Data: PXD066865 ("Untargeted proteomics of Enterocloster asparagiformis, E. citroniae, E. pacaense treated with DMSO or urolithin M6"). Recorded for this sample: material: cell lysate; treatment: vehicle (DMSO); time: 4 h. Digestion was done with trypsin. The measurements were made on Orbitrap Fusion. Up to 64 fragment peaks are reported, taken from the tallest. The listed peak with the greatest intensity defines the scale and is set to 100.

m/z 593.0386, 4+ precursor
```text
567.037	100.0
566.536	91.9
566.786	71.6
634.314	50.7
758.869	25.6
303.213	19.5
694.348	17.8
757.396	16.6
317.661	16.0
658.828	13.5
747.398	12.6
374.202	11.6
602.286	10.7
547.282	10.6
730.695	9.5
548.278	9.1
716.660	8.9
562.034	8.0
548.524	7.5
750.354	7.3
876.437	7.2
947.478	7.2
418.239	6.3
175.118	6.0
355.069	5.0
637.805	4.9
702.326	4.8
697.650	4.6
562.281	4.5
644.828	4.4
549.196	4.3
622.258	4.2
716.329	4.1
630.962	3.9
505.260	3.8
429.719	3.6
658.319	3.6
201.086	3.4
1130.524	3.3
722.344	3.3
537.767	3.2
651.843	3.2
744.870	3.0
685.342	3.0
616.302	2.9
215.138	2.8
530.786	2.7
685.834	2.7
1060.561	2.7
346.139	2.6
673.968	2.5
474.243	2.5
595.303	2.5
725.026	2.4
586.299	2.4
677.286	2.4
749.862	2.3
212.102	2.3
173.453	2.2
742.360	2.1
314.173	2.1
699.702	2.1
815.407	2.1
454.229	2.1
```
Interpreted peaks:
| m/z | ion |
|---|---|
| 175.118 | y1 |
| 303.213 | y2 |
| 314.173 | internal-EIA |
| 317.661 | y5^2+ |
| 374.202 | y6^2+ |
| 418.239 | y3 |
| 429.719 | y7-H2O^2+ |
| 454.229 | internal-PNIE |
| 474.243 | y8^2+ |
| 505.260 | y13^3+ |
| 530.786 | y9^2+ |
| 547.282 | y4 |
| 586.299 | y10-H2O^2+ |
| 595.303 | y10^2+ |
| 616.302 | y5-H2O |
| 634.314 | y5 |
| 651.843 | y11^2+ |
| 747.398 | y6 |
| 757.396 | y13^2+ |
| 876.437 | y7 |
| 947.478 | y8 |
| 1060.561 | y9 |
Matches:
- [+42.0106]-M[+15.9949]FDFEKPNIEIAEISEDKR (confident)
Molecular formula: C104H161N25O36S
Explained intensity: 29%
Bond coverage: 12 of 18
Protein match: DNA-directed RNA polymerase subunit alpha (rpoA, A0A3E2V8E9)
Position in protein: 1-19
Taxon: Enterocloster citroniae